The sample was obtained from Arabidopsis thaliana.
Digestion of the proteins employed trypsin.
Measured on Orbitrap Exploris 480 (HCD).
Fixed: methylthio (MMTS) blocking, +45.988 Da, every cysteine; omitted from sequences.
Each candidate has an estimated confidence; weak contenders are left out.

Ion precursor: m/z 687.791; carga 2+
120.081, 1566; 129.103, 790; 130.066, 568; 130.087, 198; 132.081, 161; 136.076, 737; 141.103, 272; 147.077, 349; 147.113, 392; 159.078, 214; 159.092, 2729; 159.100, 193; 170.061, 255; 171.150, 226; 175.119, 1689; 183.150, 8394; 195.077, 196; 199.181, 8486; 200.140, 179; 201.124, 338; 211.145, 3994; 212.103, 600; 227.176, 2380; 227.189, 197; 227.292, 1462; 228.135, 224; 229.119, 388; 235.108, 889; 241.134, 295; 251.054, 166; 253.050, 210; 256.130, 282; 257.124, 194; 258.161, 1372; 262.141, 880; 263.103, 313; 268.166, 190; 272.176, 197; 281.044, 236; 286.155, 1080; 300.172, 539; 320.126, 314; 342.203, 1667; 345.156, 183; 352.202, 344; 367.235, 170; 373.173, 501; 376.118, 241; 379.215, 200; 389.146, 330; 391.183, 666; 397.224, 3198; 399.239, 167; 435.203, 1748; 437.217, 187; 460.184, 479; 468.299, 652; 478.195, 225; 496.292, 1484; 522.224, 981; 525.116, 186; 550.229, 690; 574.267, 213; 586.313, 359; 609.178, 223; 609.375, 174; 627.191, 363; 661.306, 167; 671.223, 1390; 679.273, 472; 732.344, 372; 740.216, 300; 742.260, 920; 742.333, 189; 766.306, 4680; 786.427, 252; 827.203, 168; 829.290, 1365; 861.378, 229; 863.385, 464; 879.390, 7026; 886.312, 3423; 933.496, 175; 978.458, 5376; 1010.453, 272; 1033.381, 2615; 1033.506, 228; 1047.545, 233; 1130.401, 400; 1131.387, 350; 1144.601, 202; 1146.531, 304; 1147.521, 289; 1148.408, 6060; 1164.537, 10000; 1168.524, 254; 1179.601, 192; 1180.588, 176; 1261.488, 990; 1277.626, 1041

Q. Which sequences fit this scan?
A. IIDFGSACMEDK, secure

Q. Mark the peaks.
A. imm(F) (120.081); y1-H2O (129.103); y1-NH3 (130.087); y1 (147.113); a2 (199.181); b2 (227.176); y2 (262.141); internal DFG (320.126); b3 (342.203); y3-H2O (373.173); internal MED (376.118); y3 (391.183); y4 (522.224); internal CMED (525.116); y5 (671.223); parent-NH3^2+ (679.273); y6 (742.260); y7 (829.290); y8 (886.312); y9 (1033.381); y10-H2O (1130.401); y10-NH3 (1131.387); y10 (1148.408); y11 (1261.488)

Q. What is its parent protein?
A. Dual specificity protein kinase YAK1 homolog (YAK1, Q8RWH3), residues 268 to 279; the same sequence is also encoded elsewhere (other genes: 2).

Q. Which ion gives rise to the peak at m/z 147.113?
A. m/z: 147.113 | Ion: y1 | Description: the last residue (K), charge 1+

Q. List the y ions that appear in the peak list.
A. y1, y2, y3, y4, y5, y6, y7, y8, y9, y10 and y11.

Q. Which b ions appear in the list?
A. b2 and b3.